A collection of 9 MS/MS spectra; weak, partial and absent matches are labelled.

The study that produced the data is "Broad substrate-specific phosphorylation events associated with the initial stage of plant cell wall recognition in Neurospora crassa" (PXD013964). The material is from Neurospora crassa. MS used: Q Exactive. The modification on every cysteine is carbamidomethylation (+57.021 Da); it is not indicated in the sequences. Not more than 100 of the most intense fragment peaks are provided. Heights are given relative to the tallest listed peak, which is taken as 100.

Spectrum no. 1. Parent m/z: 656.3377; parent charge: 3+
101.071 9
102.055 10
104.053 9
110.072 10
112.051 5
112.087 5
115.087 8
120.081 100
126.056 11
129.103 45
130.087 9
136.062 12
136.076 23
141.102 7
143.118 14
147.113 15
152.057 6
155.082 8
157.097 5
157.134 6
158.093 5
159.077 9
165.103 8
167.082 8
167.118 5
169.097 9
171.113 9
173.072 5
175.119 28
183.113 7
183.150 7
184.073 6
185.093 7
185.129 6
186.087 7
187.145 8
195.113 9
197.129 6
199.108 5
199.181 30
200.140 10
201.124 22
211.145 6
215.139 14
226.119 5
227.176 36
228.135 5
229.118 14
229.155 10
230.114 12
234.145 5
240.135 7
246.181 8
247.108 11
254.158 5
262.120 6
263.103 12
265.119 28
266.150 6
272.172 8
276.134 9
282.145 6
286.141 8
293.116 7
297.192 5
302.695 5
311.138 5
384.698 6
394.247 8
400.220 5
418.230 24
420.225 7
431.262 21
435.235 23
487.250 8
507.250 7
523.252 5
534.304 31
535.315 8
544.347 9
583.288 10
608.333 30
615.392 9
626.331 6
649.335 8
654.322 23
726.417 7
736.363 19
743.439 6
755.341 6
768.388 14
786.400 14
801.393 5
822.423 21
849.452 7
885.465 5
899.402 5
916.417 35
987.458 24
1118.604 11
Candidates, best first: none found

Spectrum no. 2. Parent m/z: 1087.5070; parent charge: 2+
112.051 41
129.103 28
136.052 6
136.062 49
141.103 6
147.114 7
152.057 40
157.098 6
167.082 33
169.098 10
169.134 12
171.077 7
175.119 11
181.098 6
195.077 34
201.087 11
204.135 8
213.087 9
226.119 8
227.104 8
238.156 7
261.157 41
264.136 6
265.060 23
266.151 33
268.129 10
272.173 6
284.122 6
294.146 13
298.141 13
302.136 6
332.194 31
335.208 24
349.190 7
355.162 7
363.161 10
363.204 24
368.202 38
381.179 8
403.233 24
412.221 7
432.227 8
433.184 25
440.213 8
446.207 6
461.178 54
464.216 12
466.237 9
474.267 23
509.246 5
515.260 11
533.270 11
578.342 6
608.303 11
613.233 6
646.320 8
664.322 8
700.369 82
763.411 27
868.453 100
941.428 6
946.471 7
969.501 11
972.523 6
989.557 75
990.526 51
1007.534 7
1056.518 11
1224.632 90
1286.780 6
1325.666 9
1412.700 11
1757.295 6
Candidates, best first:
* AETPS(ph)PVSTPASTPAPEAAAGGK: 0.90
* AET(ph)PSPVSTPASTPAPEAAAGGK: 0.05
Peak assignments (best match): 868.453 is y10 | 1224.632 is y14 | 700.369 is y8 | 461.178 is internal PS(ph)PV | 261.157 is y3 | 266.151 is internal PAP | 332.194 is y4 | 129.103 is y1-H2O | 403.233 is y5 | 474.267 is y6 | 298.141 is internal APE | 1056.518 is y12 | 969.501 is y11 | 1412.700 is y16 | 201.087 is b2 | 1325.666 is y15 | 466.237 is internal PAPEA | 440.213 is internal PEAAA | 664.322 is b7-H3PO4 | 204.135 is y2 | 381.179 is b4-H2O | 147.114 is y1 | 302.136 is b3 | 284.122 is b3-H2O

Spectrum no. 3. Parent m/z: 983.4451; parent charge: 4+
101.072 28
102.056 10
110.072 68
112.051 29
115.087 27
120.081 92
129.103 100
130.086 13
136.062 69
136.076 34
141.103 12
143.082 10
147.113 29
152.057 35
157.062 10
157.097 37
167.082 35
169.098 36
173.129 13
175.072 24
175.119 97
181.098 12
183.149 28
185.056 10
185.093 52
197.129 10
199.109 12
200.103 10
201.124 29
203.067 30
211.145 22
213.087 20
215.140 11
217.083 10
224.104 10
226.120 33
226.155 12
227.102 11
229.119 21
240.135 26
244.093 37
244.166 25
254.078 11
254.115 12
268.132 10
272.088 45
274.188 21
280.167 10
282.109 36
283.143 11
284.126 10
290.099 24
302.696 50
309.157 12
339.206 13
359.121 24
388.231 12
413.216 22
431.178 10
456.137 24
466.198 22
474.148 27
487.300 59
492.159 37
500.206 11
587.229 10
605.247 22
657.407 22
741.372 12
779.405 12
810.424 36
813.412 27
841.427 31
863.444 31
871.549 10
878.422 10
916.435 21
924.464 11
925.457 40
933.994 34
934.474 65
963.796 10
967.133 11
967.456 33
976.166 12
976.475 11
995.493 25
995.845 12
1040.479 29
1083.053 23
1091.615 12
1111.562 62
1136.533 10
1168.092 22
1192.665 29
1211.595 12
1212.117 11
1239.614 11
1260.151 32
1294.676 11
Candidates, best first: not identified

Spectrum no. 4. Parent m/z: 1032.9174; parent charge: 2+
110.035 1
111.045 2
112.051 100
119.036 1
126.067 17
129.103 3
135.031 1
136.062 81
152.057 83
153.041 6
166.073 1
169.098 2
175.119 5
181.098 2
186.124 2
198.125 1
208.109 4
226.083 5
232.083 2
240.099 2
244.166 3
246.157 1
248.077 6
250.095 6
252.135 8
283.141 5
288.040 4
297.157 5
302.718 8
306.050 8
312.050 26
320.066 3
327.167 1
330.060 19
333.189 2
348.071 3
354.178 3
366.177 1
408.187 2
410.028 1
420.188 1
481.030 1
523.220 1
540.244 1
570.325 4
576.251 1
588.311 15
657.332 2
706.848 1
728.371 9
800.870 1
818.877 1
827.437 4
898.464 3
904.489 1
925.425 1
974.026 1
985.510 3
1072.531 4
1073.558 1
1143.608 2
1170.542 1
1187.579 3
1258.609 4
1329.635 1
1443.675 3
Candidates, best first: no peptide assigned

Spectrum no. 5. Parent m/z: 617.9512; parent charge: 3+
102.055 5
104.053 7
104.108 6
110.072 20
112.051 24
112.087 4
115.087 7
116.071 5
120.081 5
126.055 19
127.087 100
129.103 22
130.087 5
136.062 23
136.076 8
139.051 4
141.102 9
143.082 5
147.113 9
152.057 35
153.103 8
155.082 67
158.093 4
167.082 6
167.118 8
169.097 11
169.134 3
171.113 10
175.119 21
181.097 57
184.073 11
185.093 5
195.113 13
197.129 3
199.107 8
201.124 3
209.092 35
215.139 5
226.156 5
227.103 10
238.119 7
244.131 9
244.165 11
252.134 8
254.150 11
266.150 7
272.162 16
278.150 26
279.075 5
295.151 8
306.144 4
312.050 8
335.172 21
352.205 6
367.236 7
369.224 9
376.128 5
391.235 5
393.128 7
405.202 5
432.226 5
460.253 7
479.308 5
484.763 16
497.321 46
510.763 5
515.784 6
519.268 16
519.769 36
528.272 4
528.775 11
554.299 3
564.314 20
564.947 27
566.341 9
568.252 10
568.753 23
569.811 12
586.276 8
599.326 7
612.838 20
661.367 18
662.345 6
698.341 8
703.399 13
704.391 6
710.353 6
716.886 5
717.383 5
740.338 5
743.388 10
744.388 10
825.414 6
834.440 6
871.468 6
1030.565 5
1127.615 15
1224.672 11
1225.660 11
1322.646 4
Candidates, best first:
* GPPT(ph)PPPPVMHS(ph)PPRK: 0.99
Peak assignments: 127.087 is a2 | 155.082 is b2 | 497.321 is y4 | 129.103 is y1-H2O | 335.172 is b4-H3PO4 | 110.072 is imm H | 564.314 is y10-H3PO4++ | 612.838 is y11-H3PO4++ | 661.367 is y12-H3PO4++ | 1127.615 is y10-H3PO4 | 703.399 is y6-H3PO4 | 1224.672 is y11-H3PO4 | 1225.660 is y11-H3PO4 iso1 | 147.113 is y1 | 566.341 is y5-H3PO4 | 252.134 is b3 | 104.053 is imm M | 710.353 is y12++ | 352.205 is y6-H3PO4++ | 515.784 is y9-H3PO4++ | 834.440 is y7-H3PO4 | 704.391 is y6-H3PO4 iso1 | 130.087 is y1-NH3 | 376.128 is internal PPT(ph) | 391.235 is internal PPPV | 479.308 is y4-H2O | 1030.565 is y9-H3PO4 | 432.226 is b5-H3PO4 | 112.087 is imm R-NH3 | 1322.646 is y11

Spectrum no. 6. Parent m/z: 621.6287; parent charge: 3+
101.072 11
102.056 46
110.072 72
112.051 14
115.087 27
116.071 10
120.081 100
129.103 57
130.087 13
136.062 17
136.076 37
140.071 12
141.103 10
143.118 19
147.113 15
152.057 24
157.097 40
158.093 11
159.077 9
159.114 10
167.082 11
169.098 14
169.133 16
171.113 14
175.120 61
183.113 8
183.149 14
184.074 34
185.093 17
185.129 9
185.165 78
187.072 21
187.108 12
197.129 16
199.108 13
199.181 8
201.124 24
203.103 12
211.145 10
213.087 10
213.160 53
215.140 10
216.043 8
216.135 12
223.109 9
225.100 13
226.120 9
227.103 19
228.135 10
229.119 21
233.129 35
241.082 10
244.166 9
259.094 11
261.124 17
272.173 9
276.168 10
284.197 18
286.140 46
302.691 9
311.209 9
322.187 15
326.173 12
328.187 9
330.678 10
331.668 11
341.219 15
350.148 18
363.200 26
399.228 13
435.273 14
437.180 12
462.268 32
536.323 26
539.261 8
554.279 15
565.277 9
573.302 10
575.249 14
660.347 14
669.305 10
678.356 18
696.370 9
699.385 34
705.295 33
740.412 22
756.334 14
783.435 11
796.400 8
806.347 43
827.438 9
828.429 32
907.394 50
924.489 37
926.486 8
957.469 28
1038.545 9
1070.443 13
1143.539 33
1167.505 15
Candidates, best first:
* ETHSKLPYTTY(ph)VSTR: 0.99
Peak assignments: 110.072 is imm H | 175.120 is y1 | 907.394 is y7 | 102.056 is a1 | 806.347 is y6 | 136.076 is imm Y | 705.295 is y5 | 462.268 is y4 | 363.200 is y3 | 678.356 is b6-H2O | 350.148 is b3-H2O | 1167.505 is y9 | 575.249 is y9-H2O++ | 437.180 is b4-H2O | 203.103 is a2 | 158.093 is y1-NH3 | 213.087 is b2-H2O | 276.168 is y2 | 696.370 is b6 | 565.277 is b5-H2O | 216.043 is imm Y(ph)

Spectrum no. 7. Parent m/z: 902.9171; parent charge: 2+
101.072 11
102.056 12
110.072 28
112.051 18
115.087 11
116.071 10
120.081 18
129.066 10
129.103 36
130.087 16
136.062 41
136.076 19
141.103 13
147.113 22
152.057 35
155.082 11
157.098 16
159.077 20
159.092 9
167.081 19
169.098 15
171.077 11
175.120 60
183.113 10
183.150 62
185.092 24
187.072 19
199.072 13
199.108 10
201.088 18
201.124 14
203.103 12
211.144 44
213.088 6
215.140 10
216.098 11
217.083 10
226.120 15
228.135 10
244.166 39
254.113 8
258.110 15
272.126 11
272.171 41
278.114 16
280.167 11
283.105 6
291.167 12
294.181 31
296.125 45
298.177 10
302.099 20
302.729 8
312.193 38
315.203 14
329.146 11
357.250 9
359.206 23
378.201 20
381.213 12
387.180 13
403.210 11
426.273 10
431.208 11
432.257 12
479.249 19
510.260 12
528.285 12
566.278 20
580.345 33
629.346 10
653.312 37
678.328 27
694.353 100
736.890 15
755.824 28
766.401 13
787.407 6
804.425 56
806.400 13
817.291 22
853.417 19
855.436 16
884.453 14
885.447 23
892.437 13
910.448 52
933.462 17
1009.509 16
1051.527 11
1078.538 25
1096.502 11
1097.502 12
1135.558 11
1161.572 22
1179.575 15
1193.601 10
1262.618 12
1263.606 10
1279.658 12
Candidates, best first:
* ESPLTTS(ph)VGSLSSTSGSK: 0.80
* ESPLTT(ph)SVGSLSSTSGSK: 0.15
* ESPLT(ph)TSVGSLSSTSGSK: 0.05
Peak assignments (best match): 910.448 is y10 | 296.125 is b3-H2O | 312.193 is internal PLT | 653.312 is y7 | 129.103 is y1-H2O | 294.181 is internal PLT-H2O | 1078.538 is y12-H3PO4 | 147.113 is y1 | 566.278 is y6 | 378.201 is y4 | 479.249 is y5 | 853.417 is y9 | 1009.509 is y11 | 130.087 is y1-NH3 | 1179.575 is y13-H3PO4 | 892.437 is y10-H2O | 766.401 is y8 | 199.072 is b2-H2O | 102.056 is a1 | 510.260 is b5-H2O | 291.167 is y3 | 280.167 is internal SPL-H2O | 298.177 is internal SPL | 217.083 is b2

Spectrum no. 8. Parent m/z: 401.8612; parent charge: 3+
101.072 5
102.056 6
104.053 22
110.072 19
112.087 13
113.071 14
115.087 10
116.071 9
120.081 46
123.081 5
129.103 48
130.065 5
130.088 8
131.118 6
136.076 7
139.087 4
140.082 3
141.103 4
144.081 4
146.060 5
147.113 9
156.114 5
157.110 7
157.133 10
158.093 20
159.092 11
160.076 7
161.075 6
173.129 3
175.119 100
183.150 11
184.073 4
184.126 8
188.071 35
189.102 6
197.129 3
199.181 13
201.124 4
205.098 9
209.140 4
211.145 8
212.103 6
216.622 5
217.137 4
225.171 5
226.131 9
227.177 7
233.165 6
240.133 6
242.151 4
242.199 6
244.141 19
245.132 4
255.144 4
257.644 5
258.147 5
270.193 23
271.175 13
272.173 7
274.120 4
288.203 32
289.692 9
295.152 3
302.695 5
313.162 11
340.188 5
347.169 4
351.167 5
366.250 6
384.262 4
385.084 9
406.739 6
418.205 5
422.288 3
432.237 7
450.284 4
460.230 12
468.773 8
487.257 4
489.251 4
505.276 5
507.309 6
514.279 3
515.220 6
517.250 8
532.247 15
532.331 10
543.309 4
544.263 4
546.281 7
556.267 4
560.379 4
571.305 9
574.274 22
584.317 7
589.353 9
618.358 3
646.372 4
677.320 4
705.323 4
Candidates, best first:
* RSS(ph)FGGMLLR: 0.85
* RS(ph)SFGGMLLR: 0.15
Peak assignments (best match): 175.119 is y1 | 120.081 is imm F | 288.203 is y2 | 270.193 is y2-H2O | 574.274 is b6-H3PO4 | 104.053 is imm M | 158.093 is y1-NH3 | 244.141 is b2 | 112.087 is imm R-NH3 | 271.175 is y2-NH3 | 460.230 is b4-H3PO4 | 313.162 is b3-H3PO4 | 532.331 is y4 | 589.353 is y5 | 226.131 is b2-H2O | 517.250 is b5-H3PO4 | 157.110 is y1-H2O | 384.262 is y3-NH3 | 646.372 is y6

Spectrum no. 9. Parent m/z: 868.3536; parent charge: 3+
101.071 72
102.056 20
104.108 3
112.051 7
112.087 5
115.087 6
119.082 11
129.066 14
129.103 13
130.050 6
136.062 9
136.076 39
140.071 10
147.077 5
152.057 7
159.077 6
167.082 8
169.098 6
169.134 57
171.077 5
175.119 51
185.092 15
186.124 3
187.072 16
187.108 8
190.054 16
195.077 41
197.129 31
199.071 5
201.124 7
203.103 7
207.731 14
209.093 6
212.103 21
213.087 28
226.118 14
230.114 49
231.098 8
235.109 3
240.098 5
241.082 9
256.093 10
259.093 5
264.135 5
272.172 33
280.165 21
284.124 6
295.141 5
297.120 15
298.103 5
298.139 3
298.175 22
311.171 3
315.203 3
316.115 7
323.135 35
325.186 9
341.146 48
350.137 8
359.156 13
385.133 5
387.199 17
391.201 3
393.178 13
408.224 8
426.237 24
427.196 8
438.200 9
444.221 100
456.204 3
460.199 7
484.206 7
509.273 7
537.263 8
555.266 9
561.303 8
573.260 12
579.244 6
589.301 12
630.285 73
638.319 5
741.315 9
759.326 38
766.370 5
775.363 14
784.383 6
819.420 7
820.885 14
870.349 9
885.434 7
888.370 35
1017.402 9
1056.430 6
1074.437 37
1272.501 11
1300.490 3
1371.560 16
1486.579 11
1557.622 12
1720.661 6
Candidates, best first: unassigned